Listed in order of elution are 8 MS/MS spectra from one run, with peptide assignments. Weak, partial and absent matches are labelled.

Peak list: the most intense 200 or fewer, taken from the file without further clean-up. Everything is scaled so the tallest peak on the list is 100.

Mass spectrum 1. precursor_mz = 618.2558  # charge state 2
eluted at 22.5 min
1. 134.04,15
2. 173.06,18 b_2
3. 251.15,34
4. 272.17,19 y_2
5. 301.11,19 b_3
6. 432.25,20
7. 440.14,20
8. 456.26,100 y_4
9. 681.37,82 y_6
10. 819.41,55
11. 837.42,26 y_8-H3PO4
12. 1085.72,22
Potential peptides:
* DGQSS(ph)PQPSPR (80%)
* DGQS(ph)SPQPSPR (20%)
Neutral mass: 1234.497 Da

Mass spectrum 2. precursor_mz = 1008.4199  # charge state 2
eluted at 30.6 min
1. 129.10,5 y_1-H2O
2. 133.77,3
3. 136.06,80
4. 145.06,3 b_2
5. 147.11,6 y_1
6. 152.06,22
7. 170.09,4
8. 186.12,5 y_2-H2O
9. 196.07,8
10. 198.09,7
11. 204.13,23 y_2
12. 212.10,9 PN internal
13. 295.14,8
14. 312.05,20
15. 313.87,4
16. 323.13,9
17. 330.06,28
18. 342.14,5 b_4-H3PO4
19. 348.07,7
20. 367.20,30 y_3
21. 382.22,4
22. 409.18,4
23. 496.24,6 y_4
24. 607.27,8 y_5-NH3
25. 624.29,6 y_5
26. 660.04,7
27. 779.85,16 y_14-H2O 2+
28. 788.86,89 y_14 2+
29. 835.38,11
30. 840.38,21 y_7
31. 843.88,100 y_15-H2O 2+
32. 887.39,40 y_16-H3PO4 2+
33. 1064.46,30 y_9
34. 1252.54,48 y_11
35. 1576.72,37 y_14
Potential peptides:
* GSS(ph)QPNLSTSHSEQEYGK (70%)
* GS(ph)SQPNLSTSHSEQEYGK (30%)
Neutral mass: 2014.825 Da

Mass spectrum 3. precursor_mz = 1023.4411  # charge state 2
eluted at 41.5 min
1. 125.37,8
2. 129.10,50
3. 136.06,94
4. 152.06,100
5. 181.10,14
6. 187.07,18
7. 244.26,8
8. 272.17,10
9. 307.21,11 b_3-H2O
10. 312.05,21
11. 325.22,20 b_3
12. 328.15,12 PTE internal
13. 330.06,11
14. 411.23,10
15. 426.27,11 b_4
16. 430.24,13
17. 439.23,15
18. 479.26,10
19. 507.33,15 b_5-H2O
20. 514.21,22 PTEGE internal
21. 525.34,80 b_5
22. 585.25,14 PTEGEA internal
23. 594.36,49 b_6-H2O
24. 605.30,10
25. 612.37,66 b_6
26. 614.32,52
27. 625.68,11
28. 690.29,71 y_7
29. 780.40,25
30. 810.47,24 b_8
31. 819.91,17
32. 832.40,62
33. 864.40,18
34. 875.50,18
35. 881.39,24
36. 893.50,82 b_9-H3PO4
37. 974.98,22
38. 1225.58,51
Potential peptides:
* KPVTVSPTT(ph)PTS(ph)PTEGEAS (75%)
* KPVTVSPTT(ph)PT(ph)SPTEGEAS (10%)
Neutral mass: 2044.868 Da

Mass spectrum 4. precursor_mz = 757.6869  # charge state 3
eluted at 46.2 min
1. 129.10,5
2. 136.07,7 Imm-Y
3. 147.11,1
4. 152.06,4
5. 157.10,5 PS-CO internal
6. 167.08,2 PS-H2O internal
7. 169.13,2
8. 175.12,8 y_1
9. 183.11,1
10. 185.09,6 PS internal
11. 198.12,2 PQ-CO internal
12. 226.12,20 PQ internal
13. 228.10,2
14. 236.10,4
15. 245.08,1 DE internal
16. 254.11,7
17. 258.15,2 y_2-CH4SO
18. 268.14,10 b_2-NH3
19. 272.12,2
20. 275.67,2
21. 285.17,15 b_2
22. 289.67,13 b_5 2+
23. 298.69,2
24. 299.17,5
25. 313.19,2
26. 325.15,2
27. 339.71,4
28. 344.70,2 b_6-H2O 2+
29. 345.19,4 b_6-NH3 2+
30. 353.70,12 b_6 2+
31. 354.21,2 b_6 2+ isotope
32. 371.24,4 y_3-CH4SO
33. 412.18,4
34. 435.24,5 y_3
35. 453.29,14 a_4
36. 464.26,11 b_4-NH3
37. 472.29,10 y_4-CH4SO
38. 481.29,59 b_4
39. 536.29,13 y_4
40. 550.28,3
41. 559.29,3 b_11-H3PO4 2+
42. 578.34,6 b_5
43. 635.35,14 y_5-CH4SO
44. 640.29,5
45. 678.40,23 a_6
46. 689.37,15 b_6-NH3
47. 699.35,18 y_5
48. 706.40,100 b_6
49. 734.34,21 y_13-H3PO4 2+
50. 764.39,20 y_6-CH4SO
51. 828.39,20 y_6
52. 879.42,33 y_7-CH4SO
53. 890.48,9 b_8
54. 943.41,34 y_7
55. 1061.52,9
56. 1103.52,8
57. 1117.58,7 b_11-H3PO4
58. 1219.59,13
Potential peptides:
* QRPVPQPSS(ph)ASLDEYTLM(ox)R (55%)
* QRPVPQPSSAS(ph)LDEYTLM(ox)R (40%)
Neutral mass: 2270.039 Da

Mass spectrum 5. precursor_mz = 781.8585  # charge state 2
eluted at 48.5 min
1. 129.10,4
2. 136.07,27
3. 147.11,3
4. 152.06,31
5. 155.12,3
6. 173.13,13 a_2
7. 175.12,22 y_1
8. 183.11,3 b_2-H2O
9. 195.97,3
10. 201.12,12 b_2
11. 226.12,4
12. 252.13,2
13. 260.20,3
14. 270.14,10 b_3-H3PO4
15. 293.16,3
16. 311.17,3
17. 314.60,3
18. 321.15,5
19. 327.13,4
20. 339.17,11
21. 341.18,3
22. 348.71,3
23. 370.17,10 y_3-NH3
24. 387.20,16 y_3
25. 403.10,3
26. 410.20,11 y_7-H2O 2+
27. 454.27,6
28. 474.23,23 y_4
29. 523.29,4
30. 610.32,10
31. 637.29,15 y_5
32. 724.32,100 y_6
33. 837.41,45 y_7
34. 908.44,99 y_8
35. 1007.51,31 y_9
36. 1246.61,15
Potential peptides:
* LSS(ph)STVAISYSPDR (65%)
* LSSS(ph)TVAISYSPDR (20%)
* LSSST(ph)VAISYSPDR (5%)
* LS(ph)SSTVAISYSPDR (5%)
Neutral mass: 1561.702 Da

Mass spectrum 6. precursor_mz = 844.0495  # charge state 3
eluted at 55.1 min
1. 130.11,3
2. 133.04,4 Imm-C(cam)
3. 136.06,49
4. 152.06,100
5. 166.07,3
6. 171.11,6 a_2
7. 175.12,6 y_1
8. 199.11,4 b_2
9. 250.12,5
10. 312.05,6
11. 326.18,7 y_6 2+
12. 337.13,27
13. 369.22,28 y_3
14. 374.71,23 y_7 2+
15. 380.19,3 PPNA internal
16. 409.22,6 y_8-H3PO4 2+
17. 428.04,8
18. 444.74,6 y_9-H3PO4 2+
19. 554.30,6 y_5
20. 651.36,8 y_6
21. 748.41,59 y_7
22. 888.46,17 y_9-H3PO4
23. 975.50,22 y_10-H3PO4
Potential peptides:
* TPPDTTFPEPTC(cam)LSAS(ph)PPNAPPR (90%)
Monoisotopic mass: 2529.1247 Da
Explained intensity: 51%
Neutral mass: 2529.127 Da

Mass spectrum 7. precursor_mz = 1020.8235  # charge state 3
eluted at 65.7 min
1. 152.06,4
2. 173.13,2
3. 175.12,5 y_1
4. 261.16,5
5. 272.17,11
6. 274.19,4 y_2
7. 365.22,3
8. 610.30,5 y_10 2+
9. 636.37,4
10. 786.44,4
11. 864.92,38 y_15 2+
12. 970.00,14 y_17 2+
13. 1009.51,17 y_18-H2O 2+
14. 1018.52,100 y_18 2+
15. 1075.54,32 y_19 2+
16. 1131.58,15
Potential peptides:
* GELS(ph)PSFLNPPLPPSIDDRDLSTEEVR (75%)
* GELSPS(ph)FLNPPLPPSIDDRDLSTEEVR (15%)
Neutral mass: 3059.449 Da

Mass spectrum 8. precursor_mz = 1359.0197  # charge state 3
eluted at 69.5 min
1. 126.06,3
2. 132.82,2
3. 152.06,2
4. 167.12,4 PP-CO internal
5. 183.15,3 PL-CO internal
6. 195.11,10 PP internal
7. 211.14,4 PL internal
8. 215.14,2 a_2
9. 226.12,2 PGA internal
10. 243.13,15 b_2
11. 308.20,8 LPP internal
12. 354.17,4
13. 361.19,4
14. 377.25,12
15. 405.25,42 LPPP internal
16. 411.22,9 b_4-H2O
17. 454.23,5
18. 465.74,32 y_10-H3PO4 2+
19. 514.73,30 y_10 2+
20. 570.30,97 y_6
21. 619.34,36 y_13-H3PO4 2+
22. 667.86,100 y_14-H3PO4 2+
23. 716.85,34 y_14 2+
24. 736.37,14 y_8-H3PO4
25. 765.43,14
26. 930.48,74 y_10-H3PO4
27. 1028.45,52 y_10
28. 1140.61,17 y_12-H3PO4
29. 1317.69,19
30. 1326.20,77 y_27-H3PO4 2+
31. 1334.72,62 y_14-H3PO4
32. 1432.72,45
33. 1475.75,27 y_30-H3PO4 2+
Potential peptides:
* LEVSVDGLTLSPDPEERPGAEGAPLLPPPLPPPS(ph)PPGSGR (60%)
Neutral mass: 4074.037 Da

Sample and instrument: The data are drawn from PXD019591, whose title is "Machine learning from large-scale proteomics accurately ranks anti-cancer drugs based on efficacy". The origin of the sample is Homo sapiens. The sample: material: cancer cell line. Digestion was done with trypsin. Data acquired on Q Exactive Plus.